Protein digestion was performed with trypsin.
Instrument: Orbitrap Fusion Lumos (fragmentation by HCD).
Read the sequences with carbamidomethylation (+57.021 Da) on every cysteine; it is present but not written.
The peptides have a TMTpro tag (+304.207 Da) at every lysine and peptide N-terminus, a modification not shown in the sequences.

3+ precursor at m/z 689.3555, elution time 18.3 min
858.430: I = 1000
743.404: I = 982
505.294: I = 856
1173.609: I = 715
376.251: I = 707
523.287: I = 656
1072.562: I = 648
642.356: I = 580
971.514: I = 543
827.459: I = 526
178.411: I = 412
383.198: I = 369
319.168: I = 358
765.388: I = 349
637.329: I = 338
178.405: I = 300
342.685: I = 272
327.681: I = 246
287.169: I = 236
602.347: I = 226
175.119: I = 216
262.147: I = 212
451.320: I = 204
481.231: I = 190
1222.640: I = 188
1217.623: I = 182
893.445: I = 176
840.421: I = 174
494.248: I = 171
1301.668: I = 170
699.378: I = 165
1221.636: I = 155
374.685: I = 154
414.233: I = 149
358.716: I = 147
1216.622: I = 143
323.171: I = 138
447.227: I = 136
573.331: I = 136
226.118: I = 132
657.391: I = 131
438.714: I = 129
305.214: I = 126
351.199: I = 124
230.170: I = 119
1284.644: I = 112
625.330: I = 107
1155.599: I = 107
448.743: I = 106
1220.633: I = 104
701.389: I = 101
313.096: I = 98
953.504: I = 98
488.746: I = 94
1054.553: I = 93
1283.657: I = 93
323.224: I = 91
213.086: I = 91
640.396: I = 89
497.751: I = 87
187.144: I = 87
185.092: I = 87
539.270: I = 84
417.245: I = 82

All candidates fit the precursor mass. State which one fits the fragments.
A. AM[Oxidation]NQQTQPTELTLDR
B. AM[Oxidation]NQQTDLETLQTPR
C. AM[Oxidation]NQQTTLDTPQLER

(C)

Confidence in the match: 0.99
Annotated peaks: 175.119 (y1); 226.118 (PQ internal); 305.214 (whole tag); 376.251 (b1); 417.245 (y3); 523.287 (b2); 573.331 (b3-CH4SO); 625.330 (y5-NH3); 637.329 (b3); 642.356 (y5); 701.389 (b4-CH4SO); 743.404 (y6); 765.388 (b4); 840.421 (y7-H2O); 858.430 (y7); 893.445 (b5); 953.504 (y8-H2O); 971.514 (y8); 1054.553 (y9-H2O); 1072.562 (y9); 1155.599 (y10-H2O); 1173.609 (y10); 1283.657 (y11-H2O); 1284.644 (y11-NH3); 1301.668 (y11)